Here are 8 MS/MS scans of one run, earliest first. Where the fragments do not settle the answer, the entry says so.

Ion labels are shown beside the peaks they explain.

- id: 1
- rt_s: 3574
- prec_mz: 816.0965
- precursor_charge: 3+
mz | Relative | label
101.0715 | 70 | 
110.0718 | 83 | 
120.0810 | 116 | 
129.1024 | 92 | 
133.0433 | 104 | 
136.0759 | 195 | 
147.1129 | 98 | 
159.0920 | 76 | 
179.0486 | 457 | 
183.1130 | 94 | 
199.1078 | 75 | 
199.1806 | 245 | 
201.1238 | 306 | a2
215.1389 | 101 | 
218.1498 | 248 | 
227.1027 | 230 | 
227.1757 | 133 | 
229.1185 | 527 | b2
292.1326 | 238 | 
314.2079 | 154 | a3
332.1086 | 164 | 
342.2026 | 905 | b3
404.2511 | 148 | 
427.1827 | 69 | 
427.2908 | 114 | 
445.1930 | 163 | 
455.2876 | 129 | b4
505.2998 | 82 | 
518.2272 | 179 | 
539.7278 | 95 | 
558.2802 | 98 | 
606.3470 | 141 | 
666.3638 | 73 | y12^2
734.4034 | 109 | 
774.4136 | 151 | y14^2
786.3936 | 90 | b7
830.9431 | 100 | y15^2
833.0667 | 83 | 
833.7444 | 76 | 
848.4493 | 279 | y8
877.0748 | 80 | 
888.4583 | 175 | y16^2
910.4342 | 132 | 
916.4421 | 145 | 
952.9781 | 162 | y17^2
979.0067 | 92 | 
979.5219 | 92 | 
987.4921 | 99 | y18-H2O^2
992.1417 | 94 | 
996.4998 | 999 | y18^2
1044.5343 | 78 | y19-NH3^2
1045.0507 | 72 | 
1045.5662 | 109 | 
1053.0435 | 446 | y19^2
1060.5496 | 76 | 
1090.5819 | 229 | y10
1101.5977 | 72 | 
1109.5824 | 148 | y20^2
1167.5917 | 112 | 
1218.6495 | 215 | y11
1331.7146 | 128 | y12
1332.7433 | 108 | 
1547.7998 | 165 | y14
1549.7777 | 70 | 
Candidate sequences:
1. LDIISEDISELQKNQ[Deamidated]TTSVAKI 65%
2. LDIISEDISELQKN[Deamidated]QTTSVAKI 20%
Positional isomers that this scan does not fully resolve.

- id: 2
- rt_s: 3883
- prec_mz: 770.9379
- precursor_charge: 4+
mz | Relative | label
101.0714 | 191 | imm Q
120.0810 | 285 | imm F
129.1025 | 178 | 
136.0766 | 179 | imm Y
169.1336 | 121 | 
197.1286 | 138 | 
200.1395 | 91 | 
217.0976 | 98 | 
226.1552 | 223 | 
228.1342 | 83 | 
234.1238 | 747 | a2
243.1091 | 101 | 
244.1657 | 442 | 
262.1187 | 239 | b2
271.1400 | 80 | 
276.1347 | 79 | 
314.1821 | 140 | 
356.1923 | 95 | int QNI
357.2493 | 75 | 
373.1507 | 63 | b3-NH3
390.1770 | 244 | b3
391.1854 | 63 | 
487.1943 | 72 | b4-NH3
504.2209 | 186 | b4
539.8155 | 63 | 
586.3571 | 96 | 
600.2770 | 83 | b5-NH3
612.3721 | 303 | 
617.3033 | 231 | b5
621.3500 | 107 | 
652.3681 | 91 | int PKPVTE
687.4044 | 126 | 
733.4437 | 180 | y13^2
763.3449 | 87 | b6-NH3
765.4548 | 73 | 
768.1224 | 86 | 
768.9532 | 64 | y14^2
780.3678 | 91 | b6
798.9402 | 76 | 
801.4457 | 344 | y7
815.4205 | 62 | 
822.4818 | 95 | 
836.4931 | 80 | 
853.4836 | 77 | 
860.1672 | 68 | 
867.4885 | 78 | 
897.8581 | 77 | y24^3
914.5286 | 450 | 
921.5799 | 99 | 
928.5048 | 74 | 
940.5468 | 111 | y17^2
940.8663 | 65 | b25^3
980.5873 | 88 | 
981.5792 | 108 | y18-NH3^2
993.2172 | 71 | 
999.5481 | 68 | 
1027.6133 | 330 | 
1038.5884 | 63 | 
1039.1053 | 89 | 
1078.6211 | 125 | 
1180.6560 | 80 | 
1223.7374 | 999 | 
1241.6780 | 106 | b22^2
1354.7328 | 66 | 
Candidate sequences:
1. NFQNIYPKPVTEIAKPVILNTTQIPKN 90%
Formula: C142H230N36O40; Theoretical neutral mass: 3079.7070 Da

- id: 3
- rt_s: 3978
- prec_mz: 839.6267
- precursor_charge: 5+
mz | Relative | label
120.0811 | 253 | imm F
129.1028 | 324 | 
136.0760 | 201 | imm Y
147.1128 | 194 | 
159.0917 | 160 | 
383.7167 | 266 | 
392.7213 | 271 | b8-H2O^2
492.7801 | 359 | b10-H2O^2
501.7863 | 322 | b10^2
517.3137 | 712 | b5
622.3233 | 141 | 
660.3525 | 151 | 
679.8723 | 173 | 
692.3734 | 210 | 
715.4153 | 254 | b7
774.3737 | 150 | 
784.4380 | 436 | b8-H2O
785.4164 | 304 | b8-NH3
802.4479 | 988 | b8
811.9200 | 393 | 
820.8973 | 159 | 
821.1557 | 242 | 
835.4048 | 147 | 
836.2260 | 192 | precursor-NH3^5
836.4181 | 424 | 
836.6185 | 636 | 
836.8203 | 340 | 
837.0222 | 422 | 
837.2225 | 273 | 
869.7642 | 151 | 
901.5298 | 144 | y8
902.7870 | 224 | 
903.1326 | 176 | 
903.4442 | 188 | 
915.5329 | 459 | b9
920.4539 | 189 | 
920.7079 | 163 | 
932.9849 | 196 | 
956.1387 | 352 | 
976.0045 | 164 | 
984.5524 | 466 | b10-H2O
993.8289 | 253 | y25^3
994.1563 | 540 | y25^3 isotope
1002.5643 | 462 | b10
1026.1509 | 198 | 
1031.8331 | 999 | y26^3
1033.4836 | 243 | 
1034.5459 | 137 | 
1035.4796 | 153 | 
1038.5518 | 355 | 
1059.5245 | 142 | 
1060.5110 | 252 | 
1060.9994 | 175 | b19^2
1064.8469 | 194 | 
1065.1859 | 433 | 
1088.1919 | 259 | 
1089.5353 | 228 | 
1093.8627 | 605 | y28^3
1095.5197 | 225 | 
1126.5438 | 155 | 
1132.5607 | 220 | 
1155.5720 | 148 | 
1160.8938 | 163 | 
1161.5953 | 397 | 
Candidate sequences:
1. KGIAFPTSISVNN[Deamidated]C[Carbamidomethyl]VC[Carbamidomethyl]HFSPLKSDQDYILKEGDLVKI 30%
2. KGIAFPTSISVN[Deamidated]NC[Carbamidomethyl]VC[Carbamidomethyl]HFSPLKSDQDYILKEGDLVKI 25%
3. KGIAFPTSISVNNC[Carbamidomethyl]VC[Carbamidomethyl]HFSPLKSDQ[Deamidated]DYILKEGDLVKI 20%
4. KGIAFPTSISVNNC[Carbamidomethyl]VC[Carbamidomethyl]HFSPLKSDQDYILKEGDLVKI as its M+1 isotope 15%

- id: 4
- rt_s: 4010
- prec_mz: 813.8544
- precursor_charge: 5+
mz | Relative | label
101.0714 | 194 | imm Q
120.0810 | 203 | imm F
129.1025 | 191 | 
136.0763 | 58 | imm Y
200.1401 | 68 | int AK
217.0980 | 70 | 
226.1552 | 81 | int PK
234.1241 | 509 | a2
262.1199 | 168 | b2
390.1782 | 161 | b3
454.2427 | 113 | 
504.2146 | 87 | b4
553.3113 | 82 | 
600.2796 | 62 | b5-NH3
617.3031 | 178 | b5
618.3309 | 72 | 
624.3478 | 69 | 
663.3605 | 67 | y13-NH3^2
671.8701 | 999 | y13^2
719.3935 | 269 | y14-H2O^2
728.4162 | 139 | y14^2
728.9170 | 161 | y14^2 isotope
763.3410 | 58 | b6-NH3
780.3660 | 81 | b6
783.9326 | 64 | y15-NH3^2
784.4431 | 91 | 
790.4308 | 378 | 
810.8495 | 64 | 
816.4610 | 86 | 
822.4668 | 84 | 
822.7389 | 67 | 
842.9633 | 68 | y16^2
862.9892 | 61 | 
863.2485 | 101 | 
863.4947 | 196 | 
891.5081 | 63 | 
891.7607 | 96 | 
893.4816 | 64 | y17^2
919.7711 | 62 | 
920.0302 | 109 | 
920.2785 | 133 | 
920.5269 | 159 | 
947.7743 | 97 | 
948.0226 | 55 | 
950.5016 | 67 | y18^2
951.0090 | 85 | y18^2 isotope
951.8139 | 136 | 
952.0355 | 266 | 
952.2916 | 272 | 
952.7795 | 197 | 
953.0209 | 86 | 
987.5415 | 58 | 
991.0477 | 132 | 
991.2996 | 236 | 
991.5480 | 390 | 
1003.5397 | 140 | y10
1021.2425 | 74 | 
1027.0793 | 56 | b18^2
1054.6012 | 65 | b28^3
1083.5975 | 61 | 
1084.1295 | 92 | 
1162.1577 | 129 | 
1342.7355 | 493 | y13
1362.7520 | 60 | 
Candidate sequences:
1. NFQNIYPKPVTEIAKPVILNTTQIPKNVATETQLKGG 90%
Formula: C184H302N48O55; Theoretical neutral mass: 4064.2310 Da

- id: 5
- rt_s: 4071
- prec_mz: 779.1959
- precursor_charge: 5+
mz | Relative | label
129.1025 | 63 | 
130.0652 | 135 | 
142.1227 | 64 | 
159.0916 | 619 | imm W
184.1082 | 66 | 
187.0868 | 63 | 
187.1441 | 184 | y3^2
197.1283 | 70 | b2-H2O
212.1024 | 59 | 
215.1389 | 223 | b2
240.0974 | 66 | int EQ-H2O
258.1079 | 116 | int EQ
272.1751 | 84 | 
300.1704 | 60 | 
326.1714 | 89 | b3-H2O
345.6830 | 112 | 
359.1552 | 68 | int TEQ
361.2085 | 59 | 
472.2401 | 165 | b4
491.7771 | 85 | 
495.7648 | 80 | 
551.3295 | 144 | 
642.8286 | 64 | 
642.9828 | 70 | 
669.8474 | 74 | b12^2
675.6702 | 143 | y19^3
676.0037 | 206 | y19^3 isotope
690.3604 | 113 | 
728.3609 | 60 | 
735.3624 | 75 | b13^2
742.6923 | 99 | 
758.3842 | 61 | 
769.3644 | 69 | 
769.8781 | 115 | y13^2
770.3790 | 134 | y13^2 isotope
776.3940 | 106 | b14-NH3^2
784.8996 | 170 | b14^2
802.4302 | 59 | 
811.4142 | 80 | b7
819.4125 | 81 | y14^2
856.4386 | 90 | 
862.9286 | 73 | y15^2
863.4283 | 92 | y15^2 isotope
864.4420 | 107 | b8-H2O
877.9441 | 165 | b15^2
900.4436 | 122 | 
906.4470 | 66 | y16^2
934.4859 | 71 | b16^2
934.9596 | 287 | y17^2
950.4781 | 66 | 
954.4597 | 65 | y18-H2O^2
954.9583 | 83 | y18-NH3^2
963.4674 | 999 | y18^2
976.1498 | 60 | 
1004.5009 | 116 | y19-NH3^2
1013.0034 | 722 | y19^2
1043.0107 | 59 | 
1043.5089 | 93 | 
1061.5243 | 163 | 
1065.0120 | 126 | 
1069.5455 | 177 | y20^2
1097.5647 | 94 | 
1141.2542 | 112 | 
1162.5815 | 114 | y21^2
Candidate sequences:
1. LTEQPELANKVDMVWIVGGSSVYKEAMN[Deamidated]HPGHLKL 90%
Formula: C174H275N45O52S2; Theoretical neutral mass: 3890.9699 Da

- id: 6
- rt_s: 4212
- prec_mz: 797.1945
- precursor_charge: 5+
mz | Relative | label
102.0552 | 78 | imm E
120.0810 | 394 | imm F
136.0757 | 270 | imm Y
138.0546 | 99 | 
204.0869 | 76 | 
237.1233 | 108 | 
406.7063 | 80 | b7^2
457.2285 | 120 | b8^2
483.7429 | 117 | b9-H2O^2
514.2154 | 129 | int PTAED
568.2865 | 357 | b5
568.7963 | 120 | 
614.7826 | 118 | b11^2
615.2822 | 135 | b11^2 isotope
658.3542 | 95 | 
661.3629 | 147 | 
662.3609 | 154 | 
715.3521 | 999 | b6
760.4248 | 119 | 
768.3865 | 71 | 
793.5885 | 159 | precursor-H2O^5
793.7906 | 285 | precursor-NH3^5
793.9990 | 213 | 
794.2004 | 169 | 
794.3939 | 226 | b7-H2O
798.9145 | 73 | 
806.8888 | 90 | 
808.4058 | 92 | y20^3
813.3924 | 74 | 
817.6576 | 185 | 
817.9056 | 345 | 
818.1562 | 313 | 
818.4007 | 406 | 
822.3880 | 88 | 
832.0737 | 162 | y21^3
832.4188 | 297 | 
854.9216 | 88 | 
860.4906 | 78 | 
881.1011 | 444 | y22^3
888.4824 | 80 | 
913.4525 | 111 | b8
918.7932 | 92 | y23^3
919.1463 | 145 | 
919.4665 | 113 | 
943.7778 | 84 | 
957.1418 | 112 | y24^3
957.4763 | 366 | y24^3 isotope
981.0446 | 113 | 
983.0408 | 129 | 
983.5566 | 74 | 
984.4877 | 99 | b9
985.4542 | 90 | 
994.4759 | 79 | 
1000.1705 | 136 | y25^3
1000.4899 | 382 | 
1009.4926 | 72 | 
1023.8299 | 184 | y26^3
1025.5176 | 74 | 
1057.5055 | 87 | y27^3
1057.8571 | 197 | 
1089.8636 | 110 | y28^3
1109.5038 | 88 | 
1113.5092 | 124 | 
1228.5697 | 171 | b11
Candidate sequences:
1. NRPEAFPTAEDIFAKFQHLSHYDQHQVTAQVSRN 90%
Formula: C176H261N53O54; Theoretical neutral mass: 3980.9306 Da

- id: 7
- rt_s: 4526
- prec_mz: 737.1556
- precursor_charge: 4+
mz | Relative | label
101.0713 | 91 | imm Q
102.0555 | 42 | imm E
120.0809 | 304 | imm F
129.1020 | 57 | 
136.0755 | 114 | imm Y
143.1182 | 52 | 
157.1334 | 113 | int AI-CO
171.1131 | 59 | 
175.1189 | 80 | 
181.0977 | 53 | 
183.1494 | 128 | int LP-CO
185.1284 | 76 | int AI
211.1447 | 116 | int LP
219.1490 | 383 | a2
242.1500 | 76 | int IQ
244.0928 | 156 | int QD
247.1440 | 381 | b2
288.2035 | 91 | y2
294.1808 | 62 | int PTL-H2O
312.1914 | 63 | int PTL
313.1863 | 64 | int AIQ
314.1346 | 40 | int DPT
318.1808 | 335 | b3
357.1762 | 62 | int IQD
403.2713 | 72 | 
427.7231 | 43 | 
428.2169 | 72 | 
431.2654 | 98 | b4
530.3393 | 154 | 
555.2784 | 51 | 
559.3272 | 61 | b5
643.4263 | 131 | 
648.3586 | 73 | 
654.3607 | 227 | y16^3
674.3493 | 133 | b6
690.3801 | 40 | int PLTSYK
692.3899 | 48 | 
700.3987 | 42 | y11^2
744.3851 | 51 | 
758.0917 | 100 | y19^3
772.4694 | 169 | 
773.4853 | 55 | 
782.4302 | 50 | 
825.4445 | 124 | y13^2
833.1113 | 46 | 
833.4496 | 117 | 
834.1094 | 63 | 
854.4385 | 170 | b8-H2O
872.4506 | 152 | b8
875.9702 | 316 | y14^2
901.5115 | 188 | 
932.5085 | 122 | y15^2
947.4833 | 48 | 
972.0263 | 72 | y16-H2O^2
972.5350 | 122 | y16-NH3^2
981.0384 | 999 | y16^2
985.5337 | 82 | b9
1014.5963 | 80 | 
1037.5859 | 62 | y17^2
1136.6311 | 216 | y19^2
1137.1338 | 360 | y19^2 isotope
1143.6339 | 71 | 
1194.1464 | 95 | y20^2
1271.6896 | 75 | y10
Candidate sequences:
1. VFAIQDPTLPLTSYKQ[Deamidated]ELEELKIRL 90%
Formula: C136H221N31O41; Theoretical neutral mass: 2944.6161 Da

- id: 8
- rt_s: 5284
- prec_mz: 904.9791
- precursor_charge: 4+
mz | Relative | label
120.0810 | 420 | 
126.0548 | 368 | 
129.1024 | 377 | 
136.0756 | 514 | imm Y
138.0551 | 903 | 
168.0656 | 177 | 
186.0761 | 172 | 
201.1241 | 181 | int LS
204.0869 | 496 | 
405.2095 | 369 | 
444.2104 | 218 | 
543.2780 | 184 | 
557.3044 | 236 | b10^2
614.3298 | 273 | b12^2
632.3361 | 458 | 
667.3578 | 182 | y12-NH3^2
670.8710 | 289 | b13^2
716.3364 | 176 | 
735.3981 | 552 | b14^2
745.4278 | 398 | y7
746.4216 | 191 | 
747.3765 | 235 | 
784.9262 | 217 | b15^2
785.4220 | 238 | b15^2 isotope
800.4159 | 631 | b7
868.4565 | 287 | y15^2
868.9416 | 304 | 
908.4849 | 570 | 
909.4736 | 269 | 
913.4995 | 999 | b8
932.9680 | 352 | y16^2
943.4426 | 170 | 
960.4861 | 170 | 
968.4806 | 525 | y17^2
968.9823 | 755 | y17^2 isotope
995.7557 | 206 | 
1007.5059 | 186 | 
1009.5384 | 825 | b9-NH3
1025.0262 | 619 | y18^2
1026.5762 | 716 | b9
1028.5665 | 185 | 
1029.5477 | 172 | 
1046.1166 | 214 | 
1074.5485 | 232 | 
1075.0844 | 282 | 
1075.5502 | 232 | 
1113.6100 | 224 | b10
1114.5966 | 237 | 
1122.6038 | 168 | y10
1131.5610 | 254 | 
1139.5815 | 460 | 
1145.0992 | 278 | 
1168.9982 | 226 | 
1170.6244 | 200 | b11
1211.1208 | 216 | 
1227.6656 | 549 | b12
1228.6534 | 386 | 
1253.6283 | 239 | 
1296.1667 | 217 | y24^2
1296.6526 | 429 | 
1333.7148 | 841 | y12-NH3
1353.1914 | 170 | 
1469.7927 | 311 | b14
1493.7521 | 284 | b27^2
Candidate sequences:
1. KLELSDNIISGGLEVLAEKC[Carbamidomethyl]PN[Deamidated]LTYLNLSGNKI 90%
Formula: C159H266N40O53S; Theoretical neutral mass: 3615.9070 Da

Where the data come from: The biological source of the sample is Homo sapiens. Conditions of this sample: strain: Jurkat; extract: K-GG peptide immunoprecipitation; method: SILAC triple labelling (light/medium/heavy), basic reversed-phase fractionation; fraction: basic reversed-phase fraction 5. Fragmentation = HCD.